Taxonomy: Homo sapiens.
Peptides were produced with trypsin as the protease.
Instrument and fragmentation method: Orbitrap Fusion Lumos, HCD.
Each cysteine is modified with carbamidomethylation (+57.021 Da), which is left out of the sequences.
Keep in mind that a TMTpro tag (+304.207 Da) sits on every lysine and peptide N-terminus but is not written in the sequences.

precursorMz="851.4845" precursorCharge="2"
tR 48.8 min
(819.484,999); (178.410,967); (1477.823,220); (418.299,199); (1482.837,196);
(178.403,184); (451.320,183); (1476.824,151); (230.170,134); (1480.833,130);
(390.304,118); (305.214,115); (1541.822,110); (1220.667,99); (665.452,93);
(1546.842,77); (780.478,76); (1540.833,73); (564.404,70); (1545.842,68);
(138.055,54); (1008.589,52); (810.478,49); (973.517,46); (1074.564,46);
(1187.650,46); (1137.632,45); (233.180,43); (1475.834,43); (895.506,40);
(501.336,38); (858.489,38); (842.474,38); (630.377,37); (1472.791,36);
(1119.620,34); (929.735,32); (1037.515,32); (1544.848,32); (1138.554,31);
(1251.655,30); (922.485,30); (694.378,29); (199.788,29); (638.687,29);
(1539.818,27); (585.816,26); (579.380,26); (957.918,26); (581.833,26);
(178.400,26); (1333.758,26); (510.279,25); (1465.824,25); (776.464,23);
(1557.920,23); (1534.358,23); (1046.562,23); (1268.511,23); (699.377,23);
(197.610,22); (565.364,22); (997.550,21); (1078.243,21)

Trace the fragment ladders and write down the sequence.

The 2+ precursor ion, m/z 851.4845, has neutral mass 1700.954 Da.

y series (read from the C-terminus; start 19.018, water plus a proton):
y1 451.320: +432.302 = K(+304.21)
y2 564.404: +113.084 = L/I
y3 665.452: +101.048 = T
y4 780.478: +115.026 = D
y5 895.506: +115.028 = D
y6 1008.589: +113.083 = L/I
y7 1137.632: +129.043 = E
How far from the last y ion to MH+? 564.33 = maybe L/I + M(+15.99), or P + Y, after taking off the terminal +304.21; order not shown

In the b series, reading runs from the N-terminus and begins at a proton (1.007):
b1 418.299: +417.292 = L/I with the terminal +304.21
b3 694.378: +276.079 = maybe E + M(+15.99); order not shown
b5 922.485: +228.107 = maybe D + L/I, or E + V, or M + P; order not shown
b6 1037.515: +115.030 = D
b7 1138.554: +101.039 = T
b8 1251.655: +113.101 = L/I
Last b ion to whole peptide (MH+, less water): 432.30 = K(+304.21)

Across the two ladders, b 418.299 to the complement of y 1137.632: 147.04 = M(+15.99)

Match: IM(+15.99)ELDDTLK, calculated mass 1700.952 Da. Note that the steps do not separate L from I.

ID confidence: high, 99%
Peak identities: 819.484 is parent-CH4SO^2, 418.299 is b1, 451.320 is y1, 390.304 is a1, 305.214 is intact tag, 1220.667 is y8-CH4SO, 665.452 is y3, 780.478 is y4, 564.404 is y2, 1008.589 is y6, 973.517 is b6-CH4SO, 1074.564 is b7-CH4SO, 1187.650 is b8-CH4SO, 1137.632 is y7, 895.506 is y5, 501.336 is b2-CH4SO, 858.489 is b5-CH4SO, 842.474 is parent-H2O^2, 630.377 is b3-CH4SO, 1119.620 is y7-H2O, 1037.515 is b6, 1138.554 is b7, 1251.655 is b8, 922.485 is b5, 694.378 is b3